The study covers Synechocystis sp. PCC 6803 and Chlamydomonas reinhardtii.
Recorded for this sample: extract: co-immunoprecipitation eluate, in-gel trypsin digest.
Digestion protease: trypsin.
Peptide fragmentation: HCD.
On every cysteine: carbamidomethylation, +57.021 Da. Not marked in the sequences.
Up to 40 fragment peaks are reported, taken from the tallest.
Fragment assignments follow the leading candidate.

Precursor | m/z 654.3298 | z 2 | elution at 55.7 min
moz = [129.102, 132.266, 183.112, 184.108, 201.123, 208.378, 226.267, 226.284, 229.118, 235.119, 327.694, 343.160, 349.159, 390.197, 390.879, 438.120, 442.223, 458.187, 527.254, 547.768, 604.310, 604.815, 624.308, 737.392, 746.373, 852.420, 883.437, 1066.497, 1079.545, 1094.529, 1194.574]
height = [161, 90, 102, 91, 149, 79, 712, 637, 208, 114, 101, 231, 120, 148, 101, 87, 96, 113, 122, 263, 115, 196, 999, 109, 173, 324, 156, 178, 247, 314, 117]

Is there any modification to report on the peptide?
Negative.

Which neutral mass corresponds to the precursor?
The expression (m/z − 1.00728) × 2 evaluates to 1306.645 Da.

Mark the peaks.
129.102 y_1-H2O | 201.123 a_2 | 229.118 b_2 | 343.160 b_4 | 349.159 internal PHN | 390.197 y_3 | 527.254 y_4 | 624.308 y_5 | 737.392 y_6 | 852.420 y_7 | 1079.545 y_10 | 1194.574 y_11

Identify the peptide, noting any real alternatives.
LDGGLDIPHNEK
Certainty: high

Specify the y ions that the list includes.
y3, y4, y5, y6, y7, y10 and y11.